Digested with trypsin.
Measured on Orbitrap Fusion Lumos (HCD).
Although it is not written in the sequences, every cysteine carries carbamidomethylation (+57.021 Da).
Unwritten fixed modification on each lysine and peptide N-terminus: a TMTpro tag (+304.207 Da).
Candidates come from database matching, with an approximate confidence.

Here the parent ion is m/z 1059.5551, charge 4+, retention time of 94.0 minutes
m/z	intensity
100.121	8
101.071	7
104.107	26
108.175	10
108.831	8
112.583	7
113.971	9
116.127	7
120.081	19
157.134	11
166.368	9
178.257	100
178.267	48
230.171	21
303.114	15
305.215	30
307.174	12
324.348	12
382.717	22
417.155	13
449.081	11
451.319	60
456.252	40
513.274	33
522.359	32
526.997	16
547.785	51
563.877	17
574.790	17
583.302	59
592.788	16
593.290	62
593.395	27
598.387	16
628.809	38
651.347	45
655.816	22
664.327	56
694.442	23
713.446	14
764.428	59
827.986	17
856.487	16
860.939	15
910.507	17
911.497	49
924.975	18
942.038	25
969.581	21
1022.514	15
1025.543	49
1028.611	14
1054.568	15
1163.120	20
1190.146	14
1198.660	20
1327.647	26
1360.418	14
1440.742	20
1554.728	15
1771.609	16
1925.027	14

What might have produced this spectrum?
SCVLFNCAALASQIAAEQNLDNDEGLKTAAK (prob. 0.90)

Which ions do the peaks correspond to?
101.071 -> imm. Q, 120.081 -> imm. F, 303.114 -> internal-CAA, 305.215 -> cleaved tag, 417.155 -> internal-NCAA, 451.319 -> y1, 522.359 -> y2, 563.877 -> y5^2, 593.395 -> y3, 651.347 -> b3, 694.442 -> y4, 713.446 -> y8^2, 764.428 -> b4, 827.986 -> y10^2, 911.497 -> b5, 942.038 -> y12^2, 1025.543 -> b6, 1054.568 -> y14-17^2, 1163.120 -> y16^2, 1190.146 -> y17-17^2, 1198.660 -> y17^2, 1327.647 -> b9, 1440.742 -> b10

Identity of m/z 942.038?
The identity of the m/z 942.038 peak is y12^2: the last 12 residues (LDNDEGLKTAAK), charge 2+.

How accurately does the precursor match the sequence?
We calculate m/z 1059.5619, so the error is -6.4 ppm.